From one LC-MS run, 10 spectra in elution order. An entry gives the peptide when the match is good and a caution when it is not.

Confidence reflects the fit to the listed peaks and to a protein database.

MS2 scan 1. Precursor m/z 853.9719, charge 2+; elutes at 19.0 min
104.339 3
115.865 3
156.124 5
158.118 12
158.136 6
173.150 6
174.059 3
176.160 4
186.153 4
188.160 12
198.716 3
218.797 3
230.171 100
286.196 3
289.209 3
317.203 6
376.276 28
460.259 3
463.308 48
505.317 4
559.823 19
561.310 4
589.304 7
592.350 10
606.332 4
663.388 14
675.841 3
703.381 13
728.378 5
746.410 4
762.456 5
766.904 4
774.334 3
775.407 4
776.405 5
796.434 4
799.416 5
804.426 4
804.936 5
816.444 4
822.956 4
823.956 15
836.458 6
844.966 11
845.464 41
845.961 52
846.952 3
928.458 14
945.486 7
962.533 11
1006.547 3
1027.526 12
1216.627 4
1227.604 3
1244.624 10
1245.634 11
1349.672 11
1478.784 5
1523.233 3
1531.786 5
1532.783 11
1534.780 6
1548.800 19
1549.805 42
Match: (+229.16)-SE(+14.02)ERAEVAESK(+229.16)
Match confidence: 80%
Alternative assignments: (+229.16)-SEE(+14.02)RAEVAESK(+229.16) 10%
The peaks do not settle the modification site.
Taxon: Mus musculus; Precursor neutral mass: 1705.929 Da
Annotated peaks for the first candidate: 376.276 is y1 | 463.308 is y2 | 592.350 is y3 | 663.388 is y4 | 762.456 is y5 | 962.533 is y7 | 559.823 is y8²⁺ | 317.203 is b1 | 460.259 is b2 | 589.304 is b3 | 816.444 is b5 | 945.486 is b6 | 1244.624 is b9 | 728.378 is b4-NH3 | 799.416 is b5-NH3 | 928.458 is b6-NH3 | 1027.526 is b7-NH3 | 1227.604 is b9-NH3 | 289.209 is a1 | 561.310 is a3 | 844.966 is p-H2O²⁺ | 845.464 is p-NH3²⁺ | 230.171 is whole tag | 845.961 is p-NH3²⁺ iso1 | 1245.634 is b9 iso1

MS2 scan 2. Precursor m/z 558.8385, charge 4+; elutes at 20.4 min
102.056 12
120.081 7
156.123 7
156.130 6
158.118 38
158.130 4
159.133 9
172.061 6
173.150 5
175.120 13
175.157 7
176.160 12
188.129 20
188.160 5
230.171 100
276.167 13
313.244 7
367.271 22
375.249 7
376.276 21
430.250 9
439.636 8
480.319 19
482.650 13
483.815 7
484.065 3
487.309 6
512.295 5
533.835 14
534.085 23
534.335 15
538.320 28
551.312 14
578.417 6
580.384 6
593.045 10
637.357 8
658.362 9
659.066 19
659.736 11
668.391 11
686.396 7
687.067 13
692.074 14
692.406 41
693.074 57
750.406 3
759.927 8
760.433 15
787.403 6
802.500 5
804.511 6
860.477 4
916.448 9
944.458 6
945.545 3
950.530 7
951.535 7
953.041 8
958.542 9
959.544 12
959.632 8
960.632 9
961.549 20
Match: (+229.16)-AEK(+100.02)EEK(+229.16)PEK(+229.16)K(+229.16)
Match confidence: 90%
Intensity explained: 30%; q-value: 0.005; Taxon: Mus musculus; Precursor neutral mass: 2231.325 Da
Annotated peaks: 376.276 is y1 | 367.271 is y2²⁺ | 959.632 is y4 | 480.319 is y4²⁺ | 439.636 is y5³⁺ | 482.650 is y6³⁺ | 430.250 is b2 | 658.362 is b3 | 787.403 is b4 | 916.448 is b5 | 637.357 is b6²⁺ | 750.406 is b8²⁺ | 102.056 is imm(E) | 230.171 is whole tag | 960.632 is y4 iso1

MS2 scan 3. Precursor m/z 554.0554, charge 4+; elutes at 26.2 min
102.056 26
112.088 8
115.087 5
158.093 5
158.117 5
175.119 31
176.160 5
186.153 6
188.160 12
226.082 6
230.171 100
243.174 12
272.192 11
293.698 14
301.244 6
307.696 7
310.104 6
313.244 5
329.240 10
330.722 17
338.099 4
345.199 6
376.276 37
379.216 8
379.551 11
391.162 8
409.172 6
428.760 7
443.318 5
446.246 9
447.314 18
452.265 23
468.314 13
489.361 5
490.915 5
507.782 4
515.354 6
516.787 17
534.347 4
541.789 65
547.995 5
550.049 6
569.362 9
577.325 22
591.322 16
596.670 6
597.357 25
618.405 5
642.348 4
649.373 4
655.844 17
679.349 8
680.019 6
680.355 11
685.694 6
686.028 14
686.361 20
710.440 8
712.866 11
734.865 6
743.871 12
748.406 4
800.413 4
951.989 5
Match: (+229.16)-VRELEN(-17.03)EVENEQK(+229.16)R
Match confidence: 75%
Precursor neutral mass: 2212.192 Da
Annotated peaks: 175.119 is y1 | 330.722 is y3²⁺ | 452.265 is y5²⁺ | 516.787 is y6²⁺ | 679.349 is y9²⁺ | 743.871 is y10²⁺ | 800.413 is y11²⁺ | 329.240 is b1 | 243.174 is b2²⁺ | 307.696 is b3²⁺ | 428.760 is b5²⁺ | 541.789 is b7²⁺ | 591.322 is b8²⁺ | 655.844 is b9²⁺ | 712.866 is b10²⁺ | 158.093 is y1-NH3 | 515.354 is y2-NH3 | 507.782 is y6-H2O²⁺ | 734.865 is y10-H2O²⁺ | 468.314 is b2-NH3 | 597.357 is b3-NH3 | 710.440 is b4-NH3 | 301.244 is a1 | 102.056 is imm(E) | 112.088 is imm(R-NH3) | 230.171 is whole tag

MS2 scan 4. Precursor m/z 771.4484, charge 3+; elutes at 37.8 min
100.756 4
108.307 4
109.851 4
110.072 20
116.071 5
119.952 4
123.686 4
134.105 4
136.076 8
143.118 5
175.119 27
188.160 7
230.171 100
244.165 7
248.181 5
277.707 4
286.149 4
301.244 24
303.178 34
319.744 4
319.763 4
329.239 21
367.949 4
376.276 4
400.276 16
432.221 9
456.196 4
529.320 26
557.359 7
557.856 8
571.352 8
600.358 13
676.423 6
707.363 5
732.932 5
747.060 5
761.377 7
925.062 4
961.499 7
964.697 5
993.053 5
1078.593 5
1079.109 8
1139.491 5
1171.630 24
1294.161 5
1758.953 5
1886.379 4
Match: (+229.16)-VAEAPSK(+229.16)PITVTVEEQR
Match confidence: 99%
Intensity explained: 64%; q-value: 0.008; Taxon: Mus musculus; Precursor neutral mass: 2311.323 Da
Annotated peaks: 175.119 is y1 | 303.178 is y2 | 432.221 is y3 | 761.377 is y6 | 961.499 is y8 | 1171.630 is y10 | 329.239 is b1 | 400.276 is b2 | 529.320 is b3 | 600.358 is b4 | 571.352 is b7²⁺ | 676.423 is b9²⁺ | 286.149 is y2-NH3 | 301.244 is a1 | 230.171 is whole tag

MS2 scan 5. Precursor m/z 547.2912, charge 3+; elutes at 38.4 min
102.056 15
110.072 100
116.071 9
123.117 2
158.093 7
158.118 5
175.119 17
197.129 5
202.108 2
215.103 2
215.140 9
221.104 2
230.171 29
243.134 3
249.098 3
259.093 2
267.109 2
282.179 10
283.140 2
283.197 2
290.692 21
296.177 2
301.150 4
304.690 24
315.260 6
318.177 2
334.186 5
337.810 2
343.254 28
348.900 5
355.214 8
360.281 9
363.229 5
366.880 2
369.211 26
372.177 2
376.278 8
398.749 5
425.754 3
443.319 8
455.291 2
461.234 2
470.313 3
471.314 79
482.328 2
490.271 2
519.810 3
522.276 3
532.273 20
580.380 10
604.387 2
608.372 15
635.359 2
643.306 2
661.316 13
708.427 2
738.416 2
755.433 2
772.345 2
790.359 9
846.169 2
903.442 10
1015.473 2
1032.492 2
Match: (+229.16)-IQHELEEAE(+14.02)E(+14.02)R
Match confidence: 45%
Alternative assignments: (+229.16)-LQHELEEAE(+14.02)E(+14.02)R 45%
These differ only by I and L, which have the same mass.
Precursor neutral mass: 1638.852 Da
Annotated peaks for the first candidate: 175.119 is y1 | 318.177 is y2 | 461.234 is y3 | 532.273 is y4 | 661.316 is y5 | 790.359 is y6 | 903.442 is y7 | 1032.492 is y8 | 343.254 is b1 | 471.314 is b2 | 608.372 is b3 | 304.690 is b3²⁺ | 369.211 is b4²⁺ | 425.754 is b5²⁺ | 490.271 is b6²⁺ | 158.093 is y1-NH3 | 301.150 is y2-NH3 | 643.306 is y5-H2O | 772.345 is y6-H2O | 296.177 is b3-NH3²⁺ | 315.260 is a1 | 443.319 is a2 | 580.380 is a3 | 215.103 is internal-AE(+14.02) | 215.140 is internal-EL-CO | 243.134 is internal-EL | 249.098 is internal-HE-H2O | 259.093 is internal-EE | 267.109 is internal-HE | 372.177 is internal-ELE | 102.056 is imm(E) | 110.072 is imm(H) | 230.171 is whole tag

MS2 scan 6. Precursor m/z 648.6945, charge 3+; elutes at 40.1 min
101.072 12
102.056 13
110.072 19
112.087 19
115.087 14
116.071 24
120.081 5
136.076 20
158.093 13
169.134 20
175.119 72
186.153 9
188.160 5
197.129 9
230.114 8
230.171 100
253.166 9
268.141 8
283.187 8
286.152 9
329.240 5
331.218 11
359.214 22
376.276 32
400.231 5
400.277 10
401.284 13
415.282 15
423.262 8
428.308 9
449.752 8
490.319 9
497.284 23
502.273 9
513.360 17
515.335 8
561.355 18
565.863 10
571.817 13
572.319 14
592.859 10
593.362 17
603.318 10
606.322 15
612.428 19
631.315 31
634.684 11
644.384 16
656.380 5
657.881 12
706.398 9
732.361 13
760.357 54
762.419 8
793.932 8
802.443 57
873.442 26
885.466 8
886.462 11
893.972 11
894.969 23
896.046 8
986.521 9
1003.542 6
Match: (+229.16)-EE(+14.02)EELLRPVTTTQR
Match confidence: 85%
Intensity explained: 51%; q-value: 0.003; Taxon: Mus musculus; Precursor neutral mass: 1943.062 Da
Annotated peaks: 175.119 is y1 | 606.322 is y5 | 802.443 is y7 | 592.859 is y10²⁺ | 359.214 is b1 | 502.273 is b2 | 631.315 is b3 | 760.357 is b4 | 873.442 is b5 | 986.521 is b6 | 571.817 is b7²⁺ | 158.093 is y1-NH3 | 286.152 is y2-NH3 | 762.419 is b11-NH3²⁺ | 331.218 is a1 | 603.318 is a3 | 732.361 is a4 | 101.072 is imm(Q) | 102.056 is imm(E) | 112.087 is imm(R-NH3) | 230.171 is whole tag | 572.319 is b7²⁺ iso1

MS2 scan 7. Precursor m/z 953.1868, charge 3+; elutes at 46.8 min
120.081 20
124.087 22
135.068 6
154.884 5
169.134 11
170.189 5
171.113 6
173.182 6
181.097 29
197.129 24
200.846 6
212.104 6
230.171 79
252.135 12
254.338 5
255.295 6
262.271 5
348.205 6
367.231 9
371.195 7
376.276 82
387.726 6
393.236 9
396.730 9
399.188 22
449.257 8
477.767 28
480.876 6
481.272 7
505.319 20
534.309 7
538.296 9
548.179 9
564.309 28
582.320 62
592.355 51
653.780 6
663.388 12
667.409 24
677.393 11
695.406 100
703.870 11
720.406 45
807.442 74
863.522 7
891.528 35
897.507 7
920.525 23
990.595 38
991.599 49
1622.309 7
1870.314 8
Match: (+229.16)-HGGTIPVVPTAEFQ(+0.98)DRISGASEK(+229.16) with an M+2 precursor
Match confidence: 80%
Alternative assignments: (+229.16)-HGGTIPVVPTAEFQDRISGASEK(+229.16) with an M+3 precursor 5%
A deamidated peptide is hard to tell from a heavier isotope of the unmodified one.
Taxon: Mus musculus; Precursor neutral mass: 2856.539 Da (M+2 peak)
Annotated peaks for the first candidate: 376.276 is y1 | 505.319 is y2 | 592.355 is y3 | 663.388 is y4 | 720.406 is y5 | 807.442 is y6 | 920.525 is y7 | 367.231 is b1 | 481.272 is b3 | 582.320 is b4 | 695.406 is b5 | 348.205 is b5²⁺ | 396.730 is b6²⁺ | 891.528 is b7 | 990.595 is b8 | 564.309 is b4-H2O | 677.393 is b5-H2O | 387.726 is b6-H2O²⁺ | 667.409 is a5 | 169.134 is internal-PV-CO | 197.129 is internal-PV | 399.188 is internal-PTAE | 120.081 is imm(F) | 230.171 is whole tag | 991.599 is b8 iso1

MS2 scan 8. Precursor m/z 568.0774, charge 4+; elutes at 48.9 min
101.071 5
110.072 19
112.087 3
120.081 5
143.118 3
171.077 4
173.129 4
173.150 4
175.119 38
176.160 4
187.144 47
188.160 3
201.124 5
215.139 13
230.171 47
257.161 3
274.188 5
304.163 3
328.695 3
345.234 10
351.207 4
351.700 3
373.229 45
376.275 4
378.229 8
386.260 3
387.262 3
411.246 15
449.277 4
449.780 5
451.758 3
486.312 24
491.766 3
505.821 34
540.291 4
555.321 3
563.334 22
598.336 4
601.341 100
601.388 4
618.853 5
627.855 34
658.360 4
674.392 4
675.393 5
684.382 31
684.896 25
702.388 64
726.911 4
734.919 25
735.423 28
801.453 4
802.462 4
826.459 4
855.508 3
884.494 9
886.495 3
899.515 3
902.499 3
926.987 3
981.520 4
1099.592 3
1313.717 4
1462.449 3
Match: (+229.16)-E(+14.02)LDTVTLEDIK(+229.16)EHVR
Match confidence: 90%
Intensity explained: 79%; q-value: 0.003; Taxon: Mus musculus; Precursor neutral mass: 2268.280 Da
Annotated peaks: 175.119 is y1 | 274.188 is y2 | 411.246 is y3 | 540.291 is y4 | 449.277 is y5²⁺ | 505.821 is y6²⁺ | 563.334 is y7²⁺ | 627.855 is y8²⁺ | 734.919 is y10²⁺ | 373.229 is b1 | 486.312 is b2 | 601.341 is b3 | 702.388 is b4 | 801.453 is b5 | 902.499 is b6 | 257.161 is y2-NH3 | 618.853 is y8-H2O²⁺ | 675.393 is y9-H2O²⁺ | 826.459 is y12-NH3²⁺ | 884.494 is b6-H2O | 345.234 is a1 | 674.392 is a4 | 173.129 is internal-TV-CO | 187.144 is internal-TL-CO | 201.124 is internal-TV | 215.139 is internal-TL | 110.072 is imm(H) | 112.087 is imm(R-NH3) | 230.171 is whole tag | 449.780 is y5²⁺ iso1 | 735.423 is y10²⁺ iso1

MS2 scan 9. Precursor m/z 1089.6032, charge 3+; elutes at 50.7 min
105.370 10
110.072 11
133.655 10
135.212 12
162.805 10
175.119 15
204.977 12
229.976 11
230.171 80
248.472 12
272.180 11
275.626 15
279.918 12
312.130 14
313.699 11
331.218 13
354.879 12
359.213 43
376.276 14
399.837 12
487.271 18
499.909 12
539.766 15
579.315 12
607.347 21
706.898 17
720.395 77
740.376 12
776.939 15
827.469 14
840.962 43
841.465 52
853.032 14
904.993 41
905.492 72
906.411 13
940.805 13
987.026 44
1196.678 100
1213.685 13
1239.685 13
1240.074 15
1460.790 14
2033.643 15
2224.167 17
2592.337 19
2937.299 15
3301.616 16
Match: (+229.16)-EQPE(+14.02)K(+229.16)EPELQQYVPQLQNNTILR
Match confidence: 20%
Alternative assignments: (+229.16)-EQPEK(+229.16)E(+14.02)PELQQYVPQLQNNTILR 20%
The peaks do not settle the modification site.
Precursor neutral mass: 3265.788 Da
Annotated peaks for the first candidate: 175.119 is y1 | 1196.678 is y10 | 359.213 is b1 | 487.271 is b2 | 1213.685 is b6 | 607.347 is b6²⁺ | 720.395 is b8²⁺ | 776.939 is b9²⁺ | 840.962 is b10²⁺ | 904.993 is b11²⁺ | 331.218 is a1 | 230.171 is whole tag | 841.465 is b10²⁺ iso1 | 905.492 is b11²⁺ iso1

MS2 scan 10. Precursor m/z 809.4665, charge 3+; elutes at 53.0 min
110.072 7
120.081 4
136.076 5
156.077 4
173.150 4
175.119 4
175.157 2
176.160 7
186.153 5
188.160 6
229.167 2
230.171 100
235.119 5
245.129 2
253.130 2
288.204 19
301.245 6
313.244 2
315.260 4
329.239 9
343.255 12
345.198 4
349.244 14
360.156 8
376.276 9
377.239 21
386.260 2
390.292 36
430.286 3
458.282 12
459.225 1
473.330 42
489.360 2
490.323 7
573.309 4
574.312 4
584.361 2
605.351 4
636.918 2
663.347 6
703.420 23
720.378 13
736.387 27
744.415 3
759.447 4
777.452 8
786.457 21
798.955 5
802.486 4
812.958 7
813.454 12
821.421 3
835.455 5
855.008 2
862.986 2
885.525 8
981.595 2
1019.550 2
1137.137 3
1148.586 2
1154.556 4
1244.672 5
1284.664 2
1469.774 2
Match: no confident match
Precursor neutral mass: 2425.378 Da

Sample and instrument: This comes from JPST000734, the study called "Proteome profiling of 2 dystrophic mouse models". Sample source (organism): Mus musculus. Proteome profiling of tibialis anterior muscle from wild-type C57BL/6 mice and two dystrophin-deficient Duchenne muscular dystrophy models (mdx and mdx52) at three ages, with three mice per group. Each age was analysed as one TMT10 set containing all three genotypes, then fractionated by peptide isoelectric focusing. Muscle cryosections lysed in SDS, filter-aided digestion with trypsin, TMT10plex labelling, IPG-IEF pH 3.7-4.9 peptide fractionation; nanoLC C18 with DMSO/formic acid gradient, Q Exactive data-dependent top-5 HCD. Recorded for this sample: strain: C57BL/6 background; material: tibialis anterior muscle; health: mixed: healthy and Duchenne muscular dystrophy models; time: 80 weeks of age; multiplexed genotypes: wild type, mdx, mdx52 (3 mice each); fraction: IEF fraction 67. Digestion: trypsin. MS2 spectra: HCD, acquired on Q Exactive.